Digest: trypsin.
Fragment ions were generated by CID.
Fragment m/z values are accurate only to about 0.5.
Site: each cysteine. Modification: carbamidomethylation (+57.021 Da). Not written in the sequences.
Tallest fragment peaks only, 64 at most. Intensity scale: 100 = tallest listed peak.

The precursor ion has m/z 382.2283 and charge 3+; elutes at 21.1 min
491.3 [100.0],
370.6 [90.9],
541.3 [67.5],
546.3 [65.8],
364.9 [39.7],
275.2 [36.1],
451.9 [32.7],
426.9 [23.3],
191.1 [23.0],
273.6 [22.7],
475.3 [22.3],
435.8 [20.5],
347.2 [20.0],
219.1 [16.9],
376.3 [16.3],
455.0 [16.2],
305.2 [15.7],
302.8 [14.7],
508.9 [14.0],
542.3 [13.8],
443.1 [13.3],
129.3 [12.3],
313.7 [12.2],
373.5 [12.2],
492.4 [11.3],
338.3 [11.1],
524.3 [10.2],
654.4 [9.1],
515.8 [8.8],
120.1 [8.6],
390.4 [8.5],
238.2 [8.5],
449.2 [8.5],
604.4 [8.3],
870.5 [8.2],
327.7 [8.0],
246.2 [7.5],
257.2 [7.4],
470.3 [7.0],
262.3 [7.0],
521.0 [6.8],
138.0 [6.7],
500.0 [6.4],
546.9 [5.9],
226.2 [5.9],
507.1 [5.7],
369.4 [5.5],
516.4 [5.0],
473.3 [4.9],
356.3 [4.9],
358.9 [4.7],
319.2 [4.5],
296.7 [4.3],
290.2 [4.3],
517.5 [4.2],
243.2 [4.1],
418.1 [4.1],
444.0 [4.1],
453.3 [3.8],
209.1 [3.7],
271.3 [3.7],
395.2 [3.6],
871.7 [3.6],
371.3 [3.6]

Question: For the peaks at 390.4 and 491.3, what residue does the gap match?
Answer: The separation is 100.9, consistent with threonine (T) at residue mass 101.0.

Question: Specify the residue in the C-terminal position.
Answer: Lysine, K.

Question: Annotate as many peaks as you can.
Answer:
m/z 275.2: y2
m/z 390.4: y3
m/z 491.3: y4
m/z 246.2: y4 2+
m/z 604.4: y5
m/z 302.8: y5 2+
m/z 395.2: y7 2+
m/z 451.9: y8 2+
m/z 515.8: y9 2+
m/z 243.2: b2
m/z 356.3: b3
m/z 470.3: b4
m/z 541.3: b5
m/z 271.3: b5 2+
m/z 654.4: b6
m/z 870.5: b8
m/z 435.8: b8 2+
m/z 500.0: b9 2+
m/z 257.2: y2-H2O
m/z 473.3: y4-H2O
m/z 453.3: b4-NH3
m/z 426.9: b8-H2O 2+
m/z 338.3: y6 2+ or b3-H2O
m/z 376.3: parent-H2O 3+
m/z 492.4: y4 iso1
m/z 542.3: b5 iso1
m/z 871.7: b8 iso1

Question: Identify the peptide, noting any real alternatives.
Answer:
1. NKLNALTDKK | almost certain, 99%

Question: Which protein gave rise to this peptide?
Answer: Small ribosomal subunit protein uS3 (rpsC, A6QJ86), residues 88 to 97.

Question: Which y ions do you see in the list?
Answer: y2, y3, y4, y5, y7, y8 and y9.

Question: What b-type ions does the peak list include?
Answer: b2, b3, b4, b5, b6, b8 and b9.

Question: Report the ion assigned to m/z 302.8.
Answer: m/z 302.8 is identified as y5 2+, representing the last 5 residues (LTDKK), charge 2+.